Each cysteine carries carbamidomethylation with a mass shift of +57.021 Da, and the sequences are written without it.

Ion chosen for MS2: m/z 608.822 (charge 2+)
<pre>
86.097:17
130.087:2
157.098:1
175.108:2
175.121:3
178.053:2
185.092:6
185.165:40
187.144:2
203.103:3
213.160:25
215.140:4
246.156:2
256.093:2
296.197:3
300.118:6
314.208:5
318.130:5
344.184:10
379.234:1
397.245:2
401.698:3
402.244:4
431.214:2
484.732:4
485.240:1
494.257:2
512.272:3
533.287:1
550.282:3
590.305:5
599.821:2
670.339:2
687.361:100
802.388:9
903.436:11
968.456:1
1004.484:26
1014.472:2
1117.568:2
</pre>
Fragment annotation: 175.121 -> y1 +R, 246.156 -> y2 +A, 402.244 -> y4 +GV, 533.287 -> y5 +M, 590.305 -> y6 +G, 687.361 -> y7 +P, 344.184 -> y7 2+, 802.388 -> y8 +D, 401.698 -> y8 2+, 903.436 -> y9 +T, 1004.484 -> y10 +T, 1117.568 -> y11 +L, 213.160 -> b2 +VL, 314.208 -> b3 +T, 670.339 -> y7-NH3, 550.282 -> y11-H2O 2+, 296.197 -> b3-H2O, 397.245 -> b4-H2O, 512.272 -> b5-H2O, 185.165 -> a2, 599.821 -> precursor-H2O 2+, 157.098 -> int GV, 175.108 -> int TT-CO, 185.092 -> int TT-H2O, 187.144 -> int LT-CO, 203.103 -> int TT, 215.140 -> int LT, 300.118 -> int TTD-H2O, 318.130 -> int TTD, 431.214 -> int LTTD, 86.097 -> imm. L/I
Proposed peptide: VLTTDPGMGVAR, firm, 99%
PTMs: none
Formula: C51H89N15O17S
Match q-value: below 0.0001
Source protein: Urocanate hydratase (hutU, Q931G1)
Protein positions: 513-524
Protein's organism: Staphylococcus aureus
Observed mass: 1215.629 Da
Residues the ladder does not order: G9-V10

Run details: The sample is from Staphylococcus aureus. Conditions of this sample: material: cytoplasmic proteins; method: label-free nanoLC-MS/MS. The protease here was trypsin.